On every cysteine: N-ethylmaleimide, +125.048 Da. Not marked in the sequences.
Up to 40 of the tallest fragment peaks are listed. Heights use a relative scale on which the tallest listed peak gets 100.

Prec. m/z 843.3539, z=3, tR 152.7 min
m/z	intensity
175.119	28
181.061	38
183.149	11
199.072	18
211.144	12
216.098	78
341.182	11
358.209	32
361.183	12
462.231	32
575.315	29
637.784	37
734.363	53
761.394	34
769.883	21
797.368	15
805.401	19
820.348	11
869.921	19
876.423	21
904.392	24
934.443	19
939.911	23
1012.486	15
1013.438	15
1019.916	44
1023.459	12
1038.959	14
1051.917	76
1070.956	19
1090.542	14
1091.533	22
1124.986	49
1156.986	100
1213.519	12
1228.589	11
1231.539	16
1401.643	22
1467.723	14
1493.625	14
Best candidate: SQPLPHCM(+15.99)PEDEM(+15.99)DWLTADR
Chance of being right: 99%
Elemental formula: C106H158N28O38S3
Calculated mass: 2527.0454 Da
Mass error: -2.2 ppm
Intensity explained: 54%
Bond coverage: 10 of 19
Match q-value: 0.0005
Protein: Probable ubiquitin carboxyl-terminal hydrolase FAF (faf, P55824)
Organism: Drosophila melanogaster
Neutral mass: 2527.040 Da
Order not fixed by the main ion series: S1-Q2, P3-L4, P5-M8, P9-E12, A18-D19
Ions assigned:
y18++	1156.99
b2	216.10
y16++	1051.92
y18-CH4SO++	1124.99
y16-CH4SO++	1019.92
y6	761.39
y4	462.23
y5	575.32
y1	175.12
y7	876.42
b2-NH3	199.07
y12	1493.63
y3	361.18
PL internal	211.14
y8	1023.46
PLPHCM(+15.99) internal	820.35
PL-CO internal	183.15

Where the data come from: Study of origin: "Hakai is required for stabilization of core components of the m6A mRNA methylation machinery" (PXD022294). In terms of species, the sample is from Drosophila melanogaster. Digestion protease: trypsin. Spectra were acquired by HCD fragmentation; the instrument was Q Exactive Plus.